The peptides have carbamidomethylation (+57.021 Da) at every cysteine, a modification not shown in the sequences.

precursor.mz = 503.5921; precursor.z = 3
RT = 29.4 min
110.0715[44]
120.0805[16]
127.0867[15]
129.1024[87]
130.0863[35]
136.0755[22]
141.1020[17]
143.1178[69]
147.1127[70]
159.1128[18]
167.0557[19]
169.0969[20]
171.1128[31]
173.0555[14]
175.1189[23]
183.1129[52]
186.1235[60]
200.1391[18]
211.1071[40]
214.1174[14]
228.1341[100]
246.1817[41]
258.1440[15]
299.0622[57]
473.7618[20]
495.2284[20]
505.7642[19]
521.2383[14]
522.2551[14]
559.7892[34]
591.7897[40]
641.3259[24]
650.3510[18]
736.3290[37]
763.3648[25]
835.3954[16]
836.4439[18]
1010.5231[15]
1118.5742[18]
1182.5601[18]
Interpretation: LNVGDSSSVKM(+15.99)EVK [almost certain, 99%]
Modified residues: oxidation on M11 | Monoisotopic mass: 1507.7552 Da | Share of listed intensity explained: 51% | Backbone bonds with an ion: 8 of 13 | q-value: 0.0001 | Neutral mass: 1507.754 Da | Order not fixed by the main ion series: L1-N2, G4-D5, S8-V9, M11-E12
Marked peaks: 129.10 (y1-18), 130.09 (y1-17), 147.11 (y1), 200.14 (a2), 211.11 (b2-17), 228.13 (b2), 246.18 (y2), 473.76 (y9-64^2), 505.76 (y9^2), 522.26 (y4), 559.79 (y11-64^2), 591.79 (y11^2), 641.33 (y12^2), 650.35 (y5), 836.44 (y7), 1010.52 (y9), 1118.57 (y11-64), 1182.56 (y11)

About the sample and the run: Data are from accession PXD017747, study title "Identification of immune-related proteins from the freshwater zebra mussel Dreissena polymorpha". The sample was obtained from Dreissena polymorpha. The proteins were cleaved with trypsin. Spectra from Q Exactive HF.